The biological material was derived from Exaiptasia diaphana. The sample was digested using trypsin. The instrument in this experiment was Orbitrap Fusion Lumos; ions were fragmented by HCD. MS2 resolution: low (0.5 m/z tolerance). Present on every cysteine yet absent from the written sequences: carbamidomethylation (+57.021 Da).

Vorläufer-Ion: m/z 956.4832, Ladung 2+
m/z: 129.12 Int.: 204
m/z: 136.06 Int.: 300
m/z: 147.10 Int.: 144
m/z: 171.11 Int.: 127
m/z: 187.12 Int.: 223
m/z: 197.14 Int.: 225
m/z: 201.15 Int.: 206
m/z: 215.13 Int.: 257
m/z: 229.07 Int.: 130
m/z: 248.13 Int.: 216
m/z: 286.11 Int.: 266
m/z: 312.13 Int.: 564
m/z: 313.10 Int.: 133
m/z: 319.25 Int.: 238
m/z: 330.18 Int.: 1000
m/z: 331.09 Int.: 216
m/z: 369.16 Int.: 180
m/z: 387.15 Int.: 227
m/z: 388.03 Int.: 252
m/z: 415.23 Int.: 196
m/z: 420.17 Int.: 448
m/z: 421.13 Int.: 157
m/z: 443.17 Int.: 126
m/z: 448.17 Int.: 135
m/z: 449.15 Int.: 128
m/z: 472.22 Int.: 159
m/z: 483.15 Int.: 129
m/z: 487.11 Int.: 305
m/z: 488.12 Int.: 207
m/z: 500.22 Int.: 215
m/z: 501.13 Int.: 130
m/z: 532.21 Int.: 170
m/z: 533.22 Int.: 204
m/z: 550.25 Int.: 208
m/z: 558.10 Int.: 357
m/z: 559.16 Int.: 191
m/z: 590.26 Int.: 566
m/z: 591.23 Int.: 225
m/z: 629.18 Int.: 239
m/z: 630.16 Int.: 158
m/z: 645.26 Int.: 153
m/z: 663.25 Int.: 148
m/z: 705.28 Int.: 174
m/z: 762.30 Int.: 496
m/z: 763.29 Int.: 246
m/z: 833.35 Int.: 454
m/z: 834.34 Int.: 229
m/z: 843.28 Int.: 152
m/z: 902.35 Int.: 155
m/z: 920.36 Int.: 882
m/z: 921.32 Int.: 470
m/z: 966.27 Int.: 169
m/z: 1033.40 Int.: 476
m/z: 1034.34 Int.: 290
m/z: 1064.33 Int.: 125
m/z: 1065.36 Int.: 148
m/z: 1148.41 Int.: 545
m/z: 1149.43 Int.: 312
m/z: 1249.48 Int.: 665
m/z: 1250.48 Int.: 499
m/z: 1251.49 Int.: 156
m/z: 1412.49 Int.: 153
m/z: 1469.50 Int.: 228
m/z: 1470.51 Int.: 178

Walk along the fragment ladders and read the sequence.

At charge 2+, a precursor m/z of 956.4832 gives a neutral mass of 1910.952 Da.

y ladder, read from the C-terminal end, beginning with water plus a proton (19.018):
y1 147.10: +128.08 = K/Q
y2 248.13: +101.03 = T
y3 319.25: +71.12 = A
y4 420.17: +100.92 = T
y5 533.22: +113.05 = L/I
y6 590.26: +57.04 = G
y7 705.28: +115.02 = D
y8 762.30: +57.02 = G
y9 833.35: +71.05 = A
y10 920.36: +87.01 = S
y11 1033.40: +113.04 = L/I
y12 1148.41: +115.01 = D
y13 1249.48: +101.07 = T
y14 1412.49: +163.01 = Y
y15 1469.50: +57.01 = G
Taking the last y ion from MH+ leaves 442.46 = a gap, not read here

b ladder, read from the N-terminal end, beginning with a proton (1.007):
b2 215.13: +214.12 = perhaps D + V, or L/I + T (order unknown)
b3 330.18: +115.05 = D
b4 443.17: +112.99 = L/I
b5 500.22: +57.05 = G
b6 663.25: +163.03 = Y

That gives [gap 214.12]DLGYTDLSAGDGLTAT(K/Q); these steps do not settle the rest. Leu and Ile weigh the same, so both are written L.

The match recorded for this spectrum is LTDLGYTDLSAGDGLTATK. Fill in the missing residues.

214.12 Da is LT, whose residues add up to 214.132.
Its calculated mass is 1910.947 Da, and the precursor gives 1910.952.

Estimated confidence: confident
Peaks accounted for:
* 129.12 = y1-H2O
* 136.06 = immonium Y
* 147.10 = y1
* 187.12 = a2
* 197.14 = b2-H2O
* 215.13 = b2
* 248.13 = y2
* 312.13 = b3-H2O
* 319.25 = y3
* 330.18 = b3
* 415.23 = a4
* 420.17 = y4
* 421.13 = y4 iso1
* 443.17 = b4
* 472.22 = a5
* 500.22 = b5
* 533.22 = y5
* 590.26 = y6
* 591.23 = y6 iso1
* 645.26 = b6-H2O
* 663.25 = b6
* 705.28 = y7
* 762.30 = y8
* 763.29 = y8 iso1
* 833.35 = y9
* 834.34 = y9 iso1
* 902.35 = y10-H2O
* 920.36 = y10
* 921.32 = y10 iso1
* 1033.40 = y11
* 1034.34 = y11 iso1
* 1148.41 = y12
* 1149.43 = y12 iso1
* 1249.48 = y13
* 1250.48 = y13 iso1
* 1412.49 = y14
* 1469.50 = y15
* 1470.51 = y15 iso1